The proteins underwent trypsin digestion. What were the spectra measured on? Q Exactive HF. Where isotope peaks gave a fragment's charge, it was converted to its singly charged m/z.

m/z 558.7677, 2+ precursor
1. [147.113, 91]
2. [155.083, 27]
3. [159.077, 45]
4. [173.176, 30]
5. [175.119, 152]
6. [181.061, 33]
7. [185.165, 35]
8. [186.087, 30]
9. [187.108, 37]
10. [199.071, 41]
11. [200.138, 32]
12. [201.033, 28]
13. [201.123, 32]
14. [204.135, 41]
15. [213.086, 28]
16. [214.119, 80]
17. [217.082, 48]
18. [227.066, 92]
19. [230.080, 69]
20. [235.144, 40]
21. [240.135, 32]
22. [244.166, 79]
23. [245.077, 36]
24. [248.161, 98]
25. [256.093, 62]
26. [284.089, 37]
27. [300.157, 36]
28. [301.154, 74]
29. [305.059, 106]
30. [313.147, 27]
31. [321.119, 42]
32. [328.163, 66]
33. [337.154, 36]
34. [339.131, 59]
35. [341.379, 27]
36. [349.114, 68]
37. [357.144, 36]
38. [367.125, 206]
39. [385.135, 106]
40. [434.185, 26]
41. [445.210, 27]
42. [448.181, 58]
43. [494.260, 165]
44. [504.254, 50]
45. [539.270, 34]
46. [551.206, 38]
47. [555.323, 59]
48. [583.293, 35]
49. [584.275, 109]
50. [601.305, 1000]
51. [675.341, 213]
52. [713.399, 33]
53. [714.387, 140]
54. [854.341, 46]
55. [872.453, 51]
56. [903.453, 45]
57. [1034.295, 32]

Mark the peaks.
{"y1": 175.12, "y4": 504.25, "y5": 601.31, "y5(2+)": 301.15, "y6": 714.39, "y8": 872.45, "b2": 245.08, "y5-H2O": 583.29, "y5-NH3": 584.28, "b2-H2O": 227.07, "b3-H2O": 284.09, "b4-H2O": 385.14, "a2": 217.08, "internal GT": 159.08}

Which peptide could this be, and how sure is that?
#1 EDGTLPTNNR, 0.99

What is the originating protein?
Testis-expressed protein 10 (TEX10, Q9NXF1), residues 46 to 55.

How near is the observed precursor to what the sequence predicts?
The calculated m/z is 558.7676, so the error is +0.1 ppm.

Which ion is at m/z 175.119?
The peak at m/z 175.119 is assigned to y1, which represents the last residue (R), charge 1+.

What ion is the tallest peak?
The peak at m/z 601.305 is the ion y5, which here means the last 5 residues (PTNNR), charge 1+.